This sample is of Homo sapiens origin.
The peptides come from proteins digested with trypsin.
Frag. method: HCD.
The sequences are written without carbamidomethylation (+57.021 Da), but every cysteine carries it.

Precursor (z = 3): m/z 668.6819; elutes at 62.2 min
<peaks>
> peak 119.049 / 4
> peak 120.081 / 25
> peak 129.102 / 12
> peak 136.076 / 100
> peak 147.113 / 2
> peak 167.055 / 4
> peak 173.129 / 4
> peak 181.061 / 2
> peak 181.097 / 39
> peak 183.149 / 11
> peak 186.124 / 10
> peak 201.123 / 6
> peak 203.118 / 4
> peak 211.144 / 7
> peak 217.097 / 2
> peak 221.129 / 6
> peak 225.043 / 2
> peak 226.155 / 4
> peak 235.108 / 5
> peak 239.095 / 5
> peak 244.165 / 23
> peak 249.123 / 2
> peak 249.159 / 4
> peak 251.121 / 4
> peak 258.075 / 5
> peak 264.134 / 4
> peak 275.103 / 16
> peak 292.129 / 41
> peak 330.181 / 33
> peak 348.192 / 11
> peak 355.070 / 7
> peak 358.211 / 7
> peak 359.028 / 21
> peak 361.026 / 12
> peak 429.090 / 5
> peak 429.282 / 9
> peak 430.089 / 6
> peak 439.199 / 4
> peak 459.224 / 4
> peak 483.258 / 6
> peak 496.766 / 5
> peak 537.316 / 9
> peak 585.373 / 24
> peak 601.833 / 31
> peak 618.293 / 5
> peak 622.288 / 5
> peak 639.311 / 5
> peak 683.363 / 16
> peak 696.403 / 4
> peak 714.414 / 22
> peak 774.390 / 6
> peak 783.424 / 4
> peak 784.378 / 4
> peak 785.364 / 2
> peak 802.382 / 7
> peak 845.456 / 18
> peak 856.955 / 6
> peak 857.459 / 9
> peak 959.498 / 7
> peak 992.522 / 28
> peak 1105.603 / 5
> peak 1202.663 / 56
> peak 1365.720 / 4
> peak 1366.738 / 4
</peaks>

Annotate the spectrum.
120.08: immonium F, 129.10: y(1)-H2O+, 136.08: immonium Y, 147.11: y(1)+, 173.13: int. SL-CO, 183.15: int. PI-CO, 186.12: int. GK, 201.12: int. SL, 211.14: int. PI, 217.10: int. FS-H2O, 226.16: y(2)-H2O+, 235.11: int. FS, 244.17: y(2)+, 264.13: a(2)+, 275.10: b(2)-NH3+, 292.13: b(2)+, 330.18: int. FSL-H2O, 348.19: int. FSL, 358.21: int. PIF, 429.28: y(4)+, 439.20: b(3)+, 496.77: y(9)++, 585.37: y(6)+, 601.83: y(11)++, 618.29: int. PIFME, 622.29: b(5)-NH3+, 639.31: b(5)+, 683.36: y(12)++, 696.40: y(7)-H2O+, 714.41: y(7)+, 783.42: y(14)++, 802.38: b(6)+, 845.46: y(8)+, 856.96: y(15)++, 857.46: y(15)++ isotope, 992.52: y(9)+, 1105.60: y(10)+, 1202.66: y(11)+, 1365.72: y(12)+

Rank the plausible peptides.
{"YQFSLYPIFMEGVGKPK": "high, 99%"}